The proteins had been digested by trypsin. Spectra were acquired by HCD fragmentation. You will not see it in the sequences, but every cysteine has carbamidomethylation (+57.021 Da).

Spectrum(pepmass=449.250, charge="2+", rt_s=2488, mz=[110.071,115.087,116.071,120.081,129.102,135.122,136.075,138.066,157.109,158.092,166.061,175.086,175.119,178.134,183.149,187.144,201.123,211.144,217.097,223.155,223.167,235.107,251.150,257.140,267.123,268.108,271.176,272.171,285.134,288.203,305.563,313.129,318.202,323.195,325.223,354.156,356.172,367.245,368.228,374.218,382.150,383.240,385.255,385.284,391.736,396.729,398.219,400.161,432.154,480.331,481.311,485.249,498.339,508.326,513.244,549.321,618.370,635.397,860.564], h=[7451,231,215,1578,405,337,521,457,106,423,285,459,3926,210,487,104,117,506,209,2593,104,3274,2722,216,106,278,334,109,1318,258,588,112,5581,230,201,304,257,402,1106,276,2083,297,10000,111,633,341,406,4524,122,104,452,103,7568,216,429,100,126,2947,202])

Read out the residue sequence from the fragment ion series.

The precursor m/z of 449.250 at charge 2+ translates to a neutral mass of 896.485 Da.

The y-ion series, read from the C-terminus, with a start of 19.018 (water plus a proton):
y1 175.119: +156.101 = R
y2 288.203: +113.084 = L/I
y3 385.255: +97.052 = P
y4 498.339: +113.084 = L/I
y5 635.397: +137.058 = H
From the last y ion to the intact peptide (MH+): 262.10 = perhaps D + F, or M + M (order unknown)

Series: b; read from: N-terminus; start: a proton (1.007):
b? 400.161: +399.154 = a gap, left open
b? 513.244: +113.083 = L/I
Beyond the last b ion, up to the whole peptide (MH+, less water): 366.24 = a gap, left open

Combined: [262.10 Da]HLPLR. These steps give only the mass of each gap. L = Leu or Ile.

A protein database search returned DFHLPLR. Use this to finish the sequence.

DF weighs 262.095, for the gap of 262.10.
Peptide mass: 896.487 Da (calculated).

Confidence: 0.99
Peaks accounted for: 110.071 -> imm H; 120.081 -> imm F; 157.109 -> y1-H2O; 158.092 -> y1-NH3; 175.119 -> y1; 183.149 -> int. LP-CO; 211.144 -> int. LP; 223.155 -> int. HL-CO; 235.107 -> a2; 251.150 -> int. HL; 257.140 -> int. FH-CO; 271.176 -> y2-NH3; 285.134 -> int. FH; 288.203 -> y2; 318.202 -> y5++; 367.245 -> y3-H2O; 368.228 -> y3-NH3; 382.150 -> b3-H2O; 385.255 -> y3; 391.736 -> y6++; 398.219 -> int. FHL; 400.161 -> b3; 480.331 -> y4-H2O; 481.311 -> y4-NH3; 485.249 -> a4; 498.339 -> y4; 513.244 -> b4; 618.370 -> y5-NH3; 635.397 -> y5